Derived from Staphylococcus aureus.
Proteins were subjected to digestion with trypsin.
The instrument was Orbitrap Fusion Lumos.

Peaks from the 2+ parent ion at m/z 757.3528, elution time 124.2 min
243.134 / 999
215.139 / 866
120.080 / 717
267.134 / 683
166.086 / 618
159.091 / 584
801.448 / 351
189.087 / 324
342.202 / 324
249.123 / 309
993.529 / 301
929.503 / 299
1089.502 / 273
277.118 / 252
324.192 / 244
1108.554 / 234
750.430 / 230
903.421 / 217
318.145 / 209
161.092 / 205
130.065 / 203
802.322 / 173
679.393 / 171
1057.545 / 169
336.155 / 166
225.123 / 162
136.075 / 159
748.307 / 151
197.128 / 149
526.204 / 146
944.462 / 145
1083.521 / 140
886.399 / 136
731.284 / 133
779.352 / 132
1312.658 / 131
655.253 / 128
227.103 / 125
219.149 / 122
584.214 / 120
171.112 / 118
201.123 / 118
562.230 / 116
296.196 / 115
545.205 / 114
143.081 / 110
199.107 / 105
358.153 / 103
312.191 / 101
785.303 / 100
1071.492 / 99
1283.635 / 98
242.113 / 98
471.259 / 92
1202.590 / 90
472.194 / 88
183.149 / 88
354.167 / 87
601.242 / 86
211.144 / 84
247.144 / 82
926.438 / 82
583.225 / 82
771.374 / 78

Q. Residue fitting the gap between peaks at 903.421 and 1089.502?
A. A gap of 186.081 fits tryptophan (W), residue mass 186.079.

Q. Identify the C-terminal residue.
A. It is phenylalanine (F).

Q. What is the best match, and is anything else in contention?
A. ELVFENGNWASTF
P(correct): 0.99
Other possibilities: n/a

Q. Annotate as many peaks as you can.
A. b2+ = 243.134; a2+ = 215.139; imm. F = 120.080; y2+ = 267.134; y1+ = 166.086; imm. W = 159.091; int ST = 189.087; b3+ = 342.202; y2-H2O+ = 249.123; b9+ = 1089.502; int FE = 277.118; b3-H2O+ = 324.192; b8+ = 903.421; int ST-CO = 161.092; y3-H2O+ = 336.155; b2-H2O+ = 225.123; b8-NH3+ = 886.399; int VF-CO = 219.149; int GNW = 358.153; b9-H2O+ = 1071.492; b4-H2O+ = 471.259; int NGNW = 472.194; y3+ = 354.167; int VF = 247.144; b7-H2O+ = 771.374
Likely co-fragmented peptide: TTGFDGWAPLFFR, charge 2, m/z 757.88; its peaks: y5+ = 679.393; y6+ = 750.430; y8+ = 993.529; y9+ = 1108.554